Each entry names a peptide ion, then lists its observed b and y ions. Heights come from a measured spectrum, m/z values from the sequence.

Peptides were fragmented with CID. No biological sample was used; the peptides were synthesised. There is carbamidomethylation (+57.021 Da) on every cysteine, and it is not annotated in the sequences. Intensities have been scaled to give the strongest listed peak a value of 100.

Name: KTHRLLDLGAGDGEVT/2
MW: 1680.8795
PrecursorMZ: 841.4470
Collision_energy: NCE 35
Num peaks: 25
523.310 3 b(4)
553.327 2 b(10)++
577.246 2 y(6)
581.838 4 b(11)++
636.394 3 b(5)
639.352 21 b(12)++
648.284 1 y(7)
658.346 1 y(13)++
667.862 6 b(13)++
705.305 6 y(8)
726.876 5 y(14)++
732.384 46 b(14)++
749.478 13 b(6)
777.400 11 y(15)++
781.918 100 b(15)++
818.389 18 y(9)
864.505 32 b(7)
933.416 3 y(10)
977.589 14 b(8)
1034.611 4 b(9)
1105.648 8 b(10)
1162.669 2 b(11)
1277.696 4 b(12)
1315.685 2 y(13)
1452.744 2 y(14)

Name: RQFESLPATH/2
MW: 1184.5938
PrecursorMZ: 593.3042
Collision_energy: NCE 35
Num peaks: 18
257.124 19 y(2)
269.653 5 y(5)++
328.162 3 y(3)
381.201 2 b(6)++
425.214 64 y(4)
429.727 3 b(7)++
432.235 2 b(3)
515.769 5 b(9)++
538.298 3 y(5)
561.278 35 b(4)
625.330 7 y(6)
648.310 5 b(5)
761.394 100 b(6)
858.447 4 b(7)
901.441 5 y(8)
929.484 34 b(8)
1029.500 2 y(9)
1030.532 70 b(9)

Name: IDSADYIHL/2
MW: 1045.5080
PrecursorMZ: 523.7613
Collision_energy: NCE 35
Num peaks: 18
229.118 42 b(2)
269.161 16 y(2)
316.150 13 b(3)
366.190 16 y(6)++
382.245 16 y(3)
387.187 6 b(4)
409.706 12 y(7)++
458.214 47 b(8)++
467.219 16 y(8)++
502.214 19 b(5)
545.308 24 y(4)
660.335 46 y(5)
665.278 5 b(6)
731.372 22 y(6)
778.362 5 b(7)
818.404 100 y(7)
915.421 3 b(8)
933.431 10 y(8)

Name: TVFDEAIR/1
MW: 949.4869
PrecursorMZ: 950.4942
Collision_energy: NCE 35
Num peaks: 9
359.240 12 y(3)
463.219 29 b(4)
488.283 100 y(4)
592.261 1 b(5)
603.310 3 y(5)
663.298 6 b(6)
750.378 4 y(6)
776.383 2 b(7)
849.446 3 y(7)

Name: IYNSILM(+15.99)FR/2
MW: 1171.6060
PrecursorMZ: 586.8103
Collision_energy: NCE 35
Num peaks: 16
175.119 5 y(1)
277.155 24 b(2)
322.187 19 y(2)
391.198 19 b(3)
448.737 10 y(7)++
469.223 52 y(3)
478.230 19 b(4)
530.268 33 y(8)++
582.307 24 y(4)
695.391 29 y(5)
704.398 19 b(6)
782.423 43 y(6)
851.433 10 b(7)
896.466 100 y(7)
998.502 10 b(8)
1059.529 14 y(8)